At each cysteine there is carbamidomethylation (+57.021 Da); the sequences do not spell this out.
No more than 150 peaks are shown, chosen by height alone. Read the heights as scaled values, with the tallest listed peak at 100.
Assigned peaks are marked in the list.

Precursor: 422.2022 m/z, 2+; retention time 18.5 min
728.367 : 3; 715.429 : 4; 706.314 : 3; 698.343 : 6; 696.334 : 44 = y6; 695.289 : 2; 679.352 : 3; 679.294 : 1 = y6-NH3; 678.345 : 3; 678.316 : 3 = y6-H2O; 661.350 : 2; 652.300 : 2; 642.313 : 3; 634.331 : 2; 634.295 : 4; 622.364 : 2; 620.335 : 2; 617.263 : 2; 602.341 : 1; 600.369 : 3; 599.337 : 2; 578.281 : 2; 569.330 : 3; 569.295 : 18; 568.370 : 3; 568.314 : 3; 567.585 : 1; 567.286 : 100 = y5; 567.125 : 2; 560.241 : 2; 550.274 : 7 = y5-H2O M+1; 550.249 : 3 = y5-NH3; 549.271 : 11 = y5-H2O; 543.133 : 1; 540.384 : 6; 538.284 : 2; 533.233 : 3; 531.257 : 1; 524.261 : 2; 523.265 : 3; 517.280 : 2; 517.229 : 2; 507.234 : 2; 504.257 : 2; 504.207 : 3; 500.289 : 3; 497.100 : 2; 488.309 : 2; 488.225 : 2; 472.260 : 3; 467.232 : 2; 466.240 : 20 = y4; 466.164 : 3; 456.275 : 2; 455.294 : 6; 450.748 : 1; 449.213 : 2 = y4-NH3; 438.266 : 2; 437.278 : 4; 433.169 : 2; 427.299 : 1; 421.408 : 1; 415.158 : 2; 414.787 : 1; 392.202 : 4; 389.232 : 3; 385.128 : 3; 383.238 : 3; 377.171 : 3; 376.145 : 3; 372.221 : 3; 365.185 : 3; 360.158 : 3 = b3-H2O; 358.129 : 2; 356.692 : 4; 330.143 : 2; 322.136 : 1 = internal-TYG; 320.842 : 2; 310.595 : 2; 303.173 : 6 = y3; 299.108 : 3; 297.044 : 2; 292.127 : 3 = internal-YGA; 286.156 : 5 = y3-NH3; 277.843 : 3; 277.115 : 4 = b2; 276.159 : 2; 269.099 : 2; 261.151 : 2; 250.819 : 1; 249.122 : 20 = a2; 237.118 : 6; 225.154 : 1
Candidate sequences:
1. FETYGAR: 0.95
Molecular formula: C38H54N10O12 | Precursor mass error: -2.9 ppm | Intensity explained: 53% | Bonds covered: 4 of 6 | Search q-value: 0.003 | Termini: one end was not made by the enzyme

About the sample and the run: The material is from Caulobacter vibrioides NA1000. Sample details: strain: NA1000; medium: PYE. The proteins underwent trypsin digestion. The mass spectrometer was timsTOF Pro.